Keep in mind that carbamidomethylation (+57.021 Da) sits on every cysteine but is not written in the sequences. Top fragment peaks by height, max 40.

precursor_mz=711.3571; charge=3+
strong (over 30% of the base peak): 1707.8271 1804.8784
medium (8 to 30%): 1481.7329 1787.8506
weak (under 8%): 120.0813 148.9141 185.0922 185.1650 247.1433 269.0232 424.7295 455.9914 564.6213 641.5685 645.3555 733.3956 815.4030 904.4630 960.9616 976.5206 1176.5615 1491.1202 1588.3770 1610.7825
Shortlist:
#1 VLDPPEGAAVYGDRWFPSR | 0.90
Formula: C98H142N26O28
Theoretical neutral mass: 2131.0487 Da
Mass error: +0.4 ppm
Bonds covered: 5 of 18
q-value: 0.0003
From protein: Uncharacterized protein LOC113495595 isoform X1 (LOC113495595, A0A7E5VPD6)
Residues: 188-206
Taxon: Trichoplusia ni
Order taken from the database: V1-D3, G7-D13, R14-R19
Labelled peaks: 1804.8784: y16 | 1707.8271: y15 | 1481.7329: y13 | 1787.8506: y16-NH3 | 185.1650: a2 | 1610.7825: y14 | 185.0922: internal PS | 120.0813: immonium F | 424.7295: y6^2+

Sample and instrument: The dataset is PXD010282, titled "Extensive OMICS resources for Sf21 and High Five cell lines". The study's record names Spodoptera frugiperda and Trichoplusia ni. Sample conditions: strain: High Five; material: cells; extract: tryptic peptides, high pH reversed-phase prefractionated; method: MaxQuant Andromeda peak list, HCD FTMS. Enzyme: trypsin. Multiply charged fragments may be listed at their singly charged m/z, since the data were charge-deconvoluted.